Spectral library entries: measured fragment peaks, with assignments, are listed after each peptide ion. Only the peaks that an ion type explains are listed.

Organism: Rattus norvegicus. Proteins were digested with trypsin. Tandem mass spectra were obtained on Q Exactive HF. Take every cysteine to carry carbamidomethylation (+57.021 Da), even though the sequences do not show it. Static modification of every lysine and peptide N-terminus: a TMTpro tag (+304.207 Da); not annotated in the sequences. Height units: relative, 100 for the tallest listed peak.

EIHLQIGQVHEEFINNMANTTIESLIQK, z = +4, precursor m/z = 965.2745
110.071  2 immonium H
120.081  2 immonium F
216.098  3 int NT
305.214  3 cleaved tag
434.257  4 b1
451.320  33 y1
547.341  3 b2
561.370  4 y2-H2O
562.352  12 y2-NH3
579.379  45 y2
684.401  9 b3
692.463  39 y3
797.484  6 b4
805.547  8 y4
892.579  13 y5
925.544  11 b5
1003.608  3 y6-H2O
1021.622  14 y6
1038.629  8 b6
1095.651  3 b7
1134.707  4 y7
1223.708  9 b8
1322.776  13 b9
1459.837  9 b10
1588.878  12 b11
1717.920  27 b12
1836.992  9 a13
1864.988  37 b13
1950.080  6 a14
1978.073  36 b14
2064.123  3 a15
2092.117  44 b15
2178.166  11 a16
2188.133  7 b16-H2O
2206.159  100 b16
2309.205  10 a17
2319.175  5 b17-H2O
2337.200  54 b17
2391.212  14 b18-NH3
2408.236  49 b18
2504.253  4 b19-H2O
2505.254  7 b19-NH3
2522.279  30 b19
2605.314  20 b20-H2O
2623.326  15 b20
2706.362  17 b21-H2O
2819.446  2 b22-H2O
Confidence: 0.99

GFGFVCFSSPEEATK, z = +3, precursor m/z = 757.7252
120.081  51 immonium F
185.092  3 int SP
199.108  15 int PE-CO
227.103  27 int PE
259.093  3 int EE
260.106  4 int VC
280.112  8 int CF-CO
296.124  2 int SPE-H2O
305.214  5 cleaved tag
308.107  5 int CF
314.135  3 int SPE
356.145  19 int PEE
362.236  5 b1
377.128  16 int CFS-H2O
395.138  3 int CFS
427.182  8 int PEEA
443.177  3 int SPEE
451.320  39 y1
509.304  8 b2
534.357  3 y2-H2O
552.368  49 y2
566.326  29 b3
605.395  5 y3-H2O
623.405  38 y3
685.399  16 a4
713.394  95 b4
734.437  10 y4-H2O
752.447  30 y4
784.467  14 a5
812.462  100 b5
863.479  8 y5-H2O
881.485  50 y5
944.498  9 a6
960.532  15 y6-H2O
972.493  42 b6
978.543  67 y6
1065.575  10 y7
1091.568  7 a7
1119.562  14 b7
1152.607  6 y8
1178.598  4 a8
1188.583  8 b8-H2O
1206.594  14 b8
1265.631  6 a9
1275.615  13 b9-H2O
1293.626  12 b9
Confidence: 0.99

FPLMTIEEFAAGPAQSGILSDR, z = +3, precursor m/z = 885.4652
120.081  24 immonium F
155.082  3 int GP
175.119  17 y1
187.144  5 int TI-CO
215.139  5 int TI
226.119  4 int AGP
241.082  4 int EE-H2O
243.134  8 int IE
259.093  15 int EE
290.146  3 y2
297.156  6 int PAQ
305.215  3 cleaved tag
344.181  8 int TIE
354.178  3 int GPAQ
372.177  5 int IEE
377.178  8 y3
424.288  3 a1
452.283  31 b1
490.262  9 y4
634.425  3 a3
660.368  10 y6
662.420  39 b3
747.401  23 y7
765.466  3 a4
793.461  54 b4
858.432  4 y8-NH3
875.453  11 y8
876.498  76 b5-H2O
894.508  87 b5
946.497  10 y9
989.582  49 b6-H2O
1007.593  39 b6
1043.549  78 y10
1082.560  5 y11-H2O
1083.546  5 y11-NH3
1100.571  100 y11
1118.624  6 b7-H2O
1136.636  30 b7
1171.608  57 y12
1242.646  26 y13
1247.667  4 b8-H2O
1265.679  26 b8
1389.713  12 y14
1412.747  6 b9
1483.792  5 b10
1518.754  5 y15
1647.798  5 y16
Confidence: 0.99

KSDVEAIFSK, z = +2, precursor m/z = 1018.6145
305.214  23 cleaved tag
451.320  49 y1
538.352  45 y2
685.420  68 y3
737.517  52 b1
798.504  24 y4
824.548  10 b2
869.541  33 y5
939.576  74 b3
998.584  20 y6
1038.644  26 b4
1097.653  35 y7
1167.687  62 b5
1212.680  11 y8
1238.724  70 b6
1299.713  35 y9
1323.814  11 a7
1351.808  100 b7
1498.876  49 b8
1585.908  18 b9
Confidence: 0.99

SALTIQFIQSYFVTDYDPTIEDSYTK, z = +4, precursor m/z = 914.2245
120.081  33 immonium F
136.076  22 immonium Y
171.113  4 int PT-CO
181.097  7 int PT-H2O
198.087  5 int QS-H2O
199.108  6 int PT
216.098  4 int QS
217.082  5 int TD
223.108  4 int SY-CO
242.150  11 int IQ
251.103  6 int SY
276.134  4 int QF
311.140  4 int YF
343.197  4 int TIQ
361.151  4 int QSY-H2O
379.161  4 int QSY
389.219  6 int IQF
398.171  6 int SYF
441.234  5 int PTIE
451.320  36 y1
463.284  5 b2
495.172  9 int TDYD
552.368  69 y2
556.262  9 int PTIED
659.405  27 b4-H2O
677.416  65 b4
715.432  26 y3
762.505  4 a5
772.489  42 b5-H2O
784.453  4 y4-H2O
790.500  66 b5
802.463  27 y4
890.564  4 a6
899.479  5 y5-H2O
917.490  26 y5
918.558  96 b6
1028.523  11 y6-H2O
1037.632  5 a7
1046.533  35 y6
1065.627  100 b7
1159.617  7 y7
1178.711  47 b8
1260.666  4 y8
1306.770  8 b9
1339.708  12 y9-H2O
1357.717  30 y9
1375.792  20 b10-H2O
1393.803  18 b10
1472.744  6 y10
1538.856  6 b11-H2O
Confidence: 0.99

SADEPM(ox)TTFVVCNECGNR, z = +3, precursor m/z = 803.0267
120.081  9 immonium F
175.119  8 y1
245.095  12 y4-NH3^2
305.214  4 cleaved tag
328.133  8 int PM(ox)T-H2O
346.143  3 int PM(ox)T
346.183  4 y3
392.247  3 b1
404.123  2 int CNE
463.284  4 b2
506.214  8 y4
578.311  22 b3
635.257  5 y5
679.358  9 a4
689.342  4 b4-H2O
707.353  100 b4
732.273  3 y6-NH3
749.300  12 y6
786.395  3 b5-H2O
887.443  5 b6-CH4SO
892.304  5 y7-NH3
909.330  41 y7
933.429  3 b6-H2O
951.441  17 b6
991.372  4 y8-NH3
1008.398  53 y8
1034.480  5 b7-H2O
1090.441  3 y9-NH3
1107.467  34 y9
1135.526  19 b8-H2O
1254.536  26 y10
1282.595  3 b9-H2O
1355.583  10 y11
1456.631  9 y12
Confidence: 0.99